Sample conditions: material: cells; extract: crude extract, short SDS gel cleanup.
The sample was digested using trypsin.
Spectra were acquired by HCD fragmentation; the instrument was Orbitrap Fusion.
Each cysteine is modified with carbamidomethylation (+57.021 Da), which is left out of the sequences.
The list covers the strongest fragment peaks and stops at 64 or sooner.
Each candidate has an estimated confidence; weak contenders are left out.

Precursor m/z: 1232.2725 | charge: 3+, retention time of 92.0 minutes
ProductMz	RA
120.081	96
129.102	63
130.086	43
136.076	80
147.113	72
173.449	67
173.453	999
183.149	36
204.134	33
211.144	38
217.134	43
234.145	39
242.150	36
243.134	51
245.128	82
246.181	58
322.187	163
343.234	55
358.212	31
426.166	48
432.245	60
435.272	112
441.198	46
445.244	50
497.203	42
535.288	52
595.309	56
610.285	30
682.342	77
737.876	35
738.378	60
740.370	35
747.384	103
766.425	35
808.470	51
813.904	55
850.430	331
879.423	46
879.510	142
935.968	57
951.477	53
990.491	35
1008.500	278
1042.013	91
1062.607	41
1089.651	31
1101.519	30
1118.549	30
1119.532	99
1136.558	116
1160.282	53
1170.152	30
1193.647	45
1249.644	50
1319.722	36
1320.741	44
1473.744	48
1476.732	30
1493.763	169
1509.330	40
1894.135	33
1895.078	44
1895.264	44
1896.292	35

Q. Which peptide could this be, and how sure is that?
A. ALHIPLYAPIDDCFMLESDPFIQGTPASYADVK (prob. 99%)

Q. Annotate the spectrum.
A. 120.081 -> Imm-F | 129.102 -> y1-H2O | 130.086 -> y1-NH3 | 136.076 -> Imm-Y | 147.113 -> y1 | 183.149 -> int IP-CO | 211.144 -> int IP | 217.134 -> int PF-CO | 242.150 -> int IQ | 243.134 -> int LE | 245.128 -> int PF | 246.181 -> y2 | 322.187 -> b3 | 358.212 -> int PFI | 432.245 -> y4 | 435.272 -> b4 | 441.198 -> int PIDD | 445.244 -> int PLYA | 595.309 -> y5 | 682.342 -> y6 | 738.378 -> y14-H2O++ | 740.370 -> b13++ | 747.384 -> y14++ | 808.470 -> b7 | 813.904 -> b14++ | 850.430 -> y8 | 879.423 -> b15++ | 879.510 -> b8 | 935.968 -> b16++ | 951.477 -> y9 | 990.491 -> y10-H2O | 1008.500 -> y10 | 1089.651 -> b10 | 1101.519 -> b19++ | 1118.549 -> y11-H2O | 1119.532 -> y11-NH3 | 1136.558 -> y11 | 1249.644 -> y12 | 1476.732 -> y14-NH3 | 1493.763 -> y14

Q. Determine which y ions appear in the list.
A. y1, y2, y4, y5, y6, y8, y9, y10, y11, y12 and y14.

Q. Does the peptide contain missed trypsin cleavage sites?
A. None present.